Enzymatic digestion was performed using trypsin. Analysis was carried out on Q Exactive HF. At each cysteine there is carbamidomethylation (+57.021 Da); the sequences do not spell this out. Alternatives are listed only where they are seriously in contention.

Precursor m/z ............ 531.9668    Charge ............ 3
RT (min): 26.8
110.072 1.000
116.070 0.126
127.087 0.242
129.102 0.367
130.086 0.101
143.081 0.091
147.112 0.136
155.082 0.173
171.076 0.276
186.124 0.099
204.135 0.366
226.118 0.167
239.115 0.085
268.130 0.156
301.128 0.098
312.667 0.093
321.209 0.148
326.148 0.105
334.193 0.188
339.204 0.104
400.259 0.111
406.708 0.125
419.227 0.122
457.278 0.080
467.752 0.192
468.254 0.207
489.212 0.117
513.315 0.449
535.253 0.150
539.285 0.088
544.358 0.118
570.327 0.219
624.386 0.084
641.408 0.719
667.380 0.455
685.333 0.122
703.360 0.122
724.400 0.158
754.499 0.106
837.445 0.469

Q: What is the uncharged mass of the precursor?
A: 1592.879 Da, obtained as 3 × (m/z − 1.00728).

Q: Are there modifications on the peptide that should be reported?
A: No.

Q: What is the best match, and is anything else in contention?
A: STHYLTHLPQIRK
Match confidence: 0.99

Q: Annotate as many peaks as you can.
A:
imm H	110.07
y1-H2O	129.10
y1-NH3	130.09
y1	147.11
b2-H2O	171.08
y5^2+	321.21
b3	326.15
int LPQ	339.20
b4	489.21
y4	544.36
y5-NH3	624.39
y5	641.41
b6-H2O	685.33
b12^2+	724.40
y6	754.50

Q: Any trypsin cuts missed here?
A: Missed cleavages: 1; C-terminal to R12.

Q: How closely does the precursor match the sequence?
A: The computed m/z is 531.9668; the error is therefore -0.1 ppm.